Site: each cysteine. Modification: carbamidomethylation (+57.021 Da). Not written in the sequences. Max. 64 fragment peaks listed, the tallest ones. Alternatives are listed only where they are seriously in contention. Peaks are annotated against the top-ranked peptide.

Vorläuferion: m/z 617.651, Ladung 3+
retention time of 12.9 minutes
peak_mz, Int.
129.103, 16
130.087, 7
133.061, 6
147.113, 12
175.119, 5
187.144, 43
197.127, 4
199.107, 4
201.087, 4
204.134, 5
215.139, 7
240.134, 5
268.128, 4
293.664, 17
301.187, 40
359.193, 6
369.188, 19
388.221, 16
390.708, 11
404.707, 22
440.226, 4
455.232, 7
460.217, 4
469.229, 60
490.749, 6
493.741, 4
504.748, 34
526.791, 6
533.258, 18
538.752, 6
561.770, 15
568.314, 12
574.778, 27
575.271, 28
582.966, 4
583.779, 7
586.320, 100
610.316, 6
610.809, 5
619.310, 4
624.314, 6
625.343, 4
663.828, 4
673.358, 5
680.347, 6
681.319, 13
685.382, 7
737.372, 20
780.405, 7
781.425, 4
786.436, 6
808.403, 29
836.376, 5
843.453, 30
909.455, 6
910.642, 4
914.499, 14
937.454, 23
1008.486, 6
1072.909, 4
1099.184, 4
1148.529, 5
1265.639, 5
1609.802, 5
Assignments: 147.113 = y1 +K; 204.134 = y2 +G; 301.187 = y3 +P; 388.221 = y4 +S; 586.320 = y6 +PT; 293.664 = y6²⁺; 685.382 = y7 +V; 786.436 = y8 +T; 843.453 = y9 +G; 914.499 = y10 +A; 680.347 = b6; 737.372 = b7 +G; 369.188 = b7²⁺; 808.403 = b8 +A; 404.707 = b8²⁺; 937.454 = b9 +E; 469.229 = b9²⁺; 1008.486 = b10 +A; 504.748 = b10²⁺; 533.258 = b11²⁺ +G; 583.779 = b12²⁺ +T; 1265.639 = b13 +V; 129.103 = y1-H2O; 130.087 = y1-NH3; 568.314 = y6-H2O; 460.217 = b9-H2O²⁺; 574.778 = b12-H2O²⁺; 575.271 = b12-NH3²⁺; 624.314 = b13-H2O²⁺; 909.455 = a9; 197.127 = internal VP; 199.107 = internal PT; 201.087 = internal AE
What it could be:
#1 HRELSGGAEAGTVPTSPGK, probability 99%
Share of listed intensity explained: 74% | Neutral mass: 1849.931 Da | Order not fixed by the main ion series: H1-G6, P14-T15

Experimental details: Origin (species): Homo sapiens. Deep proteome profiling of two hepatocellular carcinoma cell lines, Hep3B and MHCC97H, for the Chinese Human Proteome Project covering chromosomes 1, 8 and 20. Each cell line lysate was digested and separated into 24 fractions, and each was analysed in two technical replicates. Recorded for this sample: run type: fraction series; strain: MHCC97H; material: cells; health: hepatocellular carcinoma; method: Q Exactive, data-dependent LC-MS/MS; fraction: fraction 22. Spectra were acquired by HCD fragmentation.